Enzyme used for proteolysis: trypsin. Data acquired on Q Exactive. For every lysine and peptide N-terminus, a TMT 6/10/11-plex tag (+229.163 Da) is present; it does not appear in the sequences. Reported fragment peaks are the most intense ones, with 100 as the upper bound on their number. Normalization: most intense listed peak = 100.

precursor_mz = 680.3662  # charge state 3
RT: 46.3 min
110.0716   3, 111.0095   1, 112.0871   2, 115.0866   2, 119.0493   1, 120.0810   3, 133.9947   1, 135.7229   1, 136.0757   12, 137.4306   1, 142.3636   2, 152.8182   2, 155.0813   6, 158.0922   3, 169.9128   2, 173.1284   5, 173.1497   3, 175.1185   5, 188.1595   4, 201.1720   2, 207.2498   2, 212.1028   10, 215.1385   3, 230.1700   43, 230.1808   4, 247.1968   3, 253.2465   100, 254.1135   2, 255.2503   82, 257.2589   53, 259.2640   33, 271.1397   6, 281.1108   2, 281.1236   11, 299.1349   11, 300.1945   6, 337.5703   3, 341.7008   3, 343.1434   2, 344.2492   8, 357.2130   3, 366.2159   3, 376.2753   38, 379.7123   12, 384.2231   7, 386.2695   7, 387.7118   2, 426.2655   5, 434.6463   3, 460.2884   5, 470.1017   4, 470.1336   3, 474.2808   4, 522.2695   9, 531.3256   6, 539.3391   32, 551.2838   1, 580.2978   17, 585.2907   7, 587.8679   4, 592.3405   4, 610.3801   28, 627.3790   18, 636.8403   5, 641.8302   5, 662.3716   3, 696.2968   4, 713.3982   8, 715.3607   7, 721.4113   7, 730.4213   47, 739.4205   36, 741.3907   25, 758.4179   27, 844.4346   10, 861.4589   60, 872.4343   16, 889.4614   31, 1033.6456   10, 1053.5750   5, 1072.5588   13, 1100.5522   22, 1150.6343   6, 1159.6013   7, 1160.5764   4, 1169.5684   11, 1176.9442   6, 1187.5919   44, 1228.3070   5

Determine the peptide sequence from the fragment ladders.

For precursor m/z 680.3662 and charge 3+: neutral mass 2038.077 Da.

The y series is read from the C-terminus and starts from water plus a proton (19.018):
y1 376.2753: +357.2575 = K(+229.16)
y2 539.3391: +163.0638 = Y
y3 610.3801: +71.0410 = A
y4 739.4205: +129.0404 = E
y ion 1053.5750: +314.1545 = a mass that would fit Q + W
y ion 1150.6343: +97.0593 = P
Last y ion to whole peptide (MH+): 888.45 = residues left unassigned

b series, reading in from the N-terminus, initial value a proton (1.007):
b1 386.2695: +385.2622 = R with the terminal +229.16
b ion 627.3790: +241.1095 = residues left unassigned
b ion 758.4179: +131.0389 = M
b ion 889.4614: +131.0435 = M
b ion 1100.5522: +211.0908 = a mass that would fit N + P
b ion 1187.5919: +87.0397 = S

From b 1100.5522, y 1053.5750 and the neutral mass: 114.04 = tentatively N, or G + G
From b 1187.5919, y 739.4205 and the neutral mass: 113.08 = L/I

Partial sequence: R[gap 241.1095]MMP[gap 114.04]SLEAYK. L is written for L/I.

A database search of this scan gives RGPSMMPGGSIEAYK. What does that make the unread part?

- GPS: calculated 241.106, observed 241.1095
- GG: calculated 114.043, observed 114.04
The whole peptide comes to 2038.075 Da, against 2038.077 measured.

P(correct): 0.99
Assignments: R-NH3 immonium = 112.09, Y immonium = 136.08, int PGG = 212.10, cleaved tag = 230.17, int PGGS = 299.13, int MPGG = 343.14, y1+ = 376.28, b5++ = 379.71, b1+ = 386.27, b2-NH3+ = 426.27, b8++ = 522.27, y2+ = 539.34, b10-H2O++ = 585.29, y3+ = 610.38, b4+ = 627.38, b11-H2O++ = 641.83, b12++ = 715.36, y4-H2O+ = 721.41, a5+ = 730.42, y4+ = 739.42, b5-NH3+ = 741.39, b5+ = 758.42, a6+ = 861.46, b6-NH3+ = 872.43, b6+ = 889.46, y8+ = 1053.58, a9+ = 1072.56, b9+ = 1100.55, y9+ = 1150.63, b10-H2O+ = 1169.57, b10+ = 1187.59